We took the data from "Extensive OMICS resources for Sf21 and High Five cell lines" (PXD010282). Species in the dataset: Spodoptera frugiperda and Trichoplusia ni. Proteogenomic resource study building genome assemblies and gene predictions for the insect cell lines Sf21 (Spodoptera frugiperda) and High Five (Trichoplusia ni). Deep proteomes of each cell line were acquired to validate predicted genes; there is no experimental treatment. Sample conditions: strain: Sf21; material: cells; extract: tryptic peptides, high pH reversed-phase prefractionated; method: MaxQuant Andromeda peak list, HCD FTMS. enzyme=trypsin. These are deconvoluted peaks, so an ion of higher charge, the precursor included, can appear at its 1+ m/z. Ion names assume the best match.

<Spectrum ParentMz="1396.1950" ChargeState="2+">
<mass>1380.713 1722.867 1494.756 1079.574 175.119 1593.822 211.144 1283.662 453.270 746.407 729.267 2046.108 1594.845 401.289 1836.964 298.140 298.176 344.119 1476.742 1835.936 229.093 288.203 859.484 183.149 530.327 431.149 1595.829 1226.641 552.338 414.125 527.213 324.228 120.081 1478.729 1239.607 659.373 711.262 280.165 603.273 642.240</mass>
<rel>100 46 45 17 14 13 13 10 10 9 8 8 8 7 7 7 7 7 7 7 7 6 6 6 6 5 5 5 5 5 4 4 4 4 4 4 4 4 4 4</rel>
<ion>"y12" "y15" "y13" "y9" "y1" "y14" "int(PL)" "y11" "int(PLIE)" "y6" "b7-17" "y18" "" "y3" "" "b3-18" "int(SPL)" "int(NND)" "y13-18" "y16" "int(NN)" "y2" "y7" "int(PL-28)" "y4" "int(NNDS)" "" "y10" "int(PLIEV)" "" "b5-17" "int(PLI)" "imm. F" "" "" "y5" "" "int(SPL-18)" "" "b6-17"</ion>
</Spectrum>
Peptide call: DSINNDSPLIEVNPGFGYLSEELLR
Posterior probability: 99%
Monoisotopic mass: 2790.3712 Da | Error: +1.5 ppm | Bond coverage: 16 of 24 | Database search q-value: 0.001 | Order not fixed by the main ion series: D1-S7, P8-L9, G17-Y18